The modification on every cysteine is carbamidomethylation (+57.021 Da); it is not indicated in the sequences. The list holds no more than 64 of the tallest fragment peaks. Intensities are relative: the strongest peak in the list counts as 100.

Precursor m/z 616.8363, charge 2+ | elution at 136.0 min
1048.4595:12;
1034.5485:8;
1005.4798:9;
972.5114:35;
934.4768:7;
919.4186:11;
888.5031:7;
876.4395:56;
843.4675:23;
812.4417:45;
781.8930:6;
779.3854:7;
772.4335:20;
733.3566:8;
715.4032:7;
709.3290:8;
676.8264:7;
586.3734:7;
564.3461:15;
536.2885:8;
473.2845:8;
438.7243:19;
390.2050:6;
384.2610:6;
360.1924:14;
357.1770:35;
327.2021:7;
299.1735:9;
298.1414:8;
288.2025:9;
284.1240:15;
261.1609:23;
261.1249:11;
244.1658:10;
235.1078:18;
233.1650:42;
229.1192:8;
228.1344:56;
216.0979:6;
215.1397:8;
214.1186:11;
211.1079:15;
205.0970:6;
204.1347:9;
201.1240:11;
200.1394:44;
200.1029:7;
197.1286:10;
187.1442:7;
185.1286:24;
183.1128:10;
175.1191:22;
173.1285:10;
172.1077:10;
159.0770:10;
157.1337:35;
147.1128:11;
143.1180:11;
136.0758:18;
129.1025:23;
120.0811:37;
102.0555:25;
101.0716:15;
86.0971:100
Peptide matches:
  LFEAGELQVAR - 99%
Formula: C55H89N15O17
Mass error: +1.6 ppm
Matched intensity: 34%
Bond coverage: 7 of 10
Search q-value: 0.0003
Neutral mass: 1231.658 Da
Peaks accounted for:
- y1 +R, 175.1191
- y4 +QVA, 473.2845
- y5 +L, 586.3734
- y6 +E, 715.4032
- y7 +G, 772.4335
- y8 +A, 843.4675
- y9 +E, 972.5114
- b2 +LF, 261.1609
- b3 +E, 390.2050
- a2, 233.1650
- int(QVA), 299.1735
- L/I immonium, 86.0971
- Q immonium, 101.0716
- E immonium, 102.0555
- F immonium, 120.0811

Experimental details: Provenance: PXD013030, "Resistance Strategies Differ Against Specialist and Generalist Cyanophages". Sample conditions: organism: Synechococcus; treatment: cyanophage infection. Cleavage enzyme: trypsin. The peptide ions were fragmented by HCD; the mass spectrometer was Q Exactive.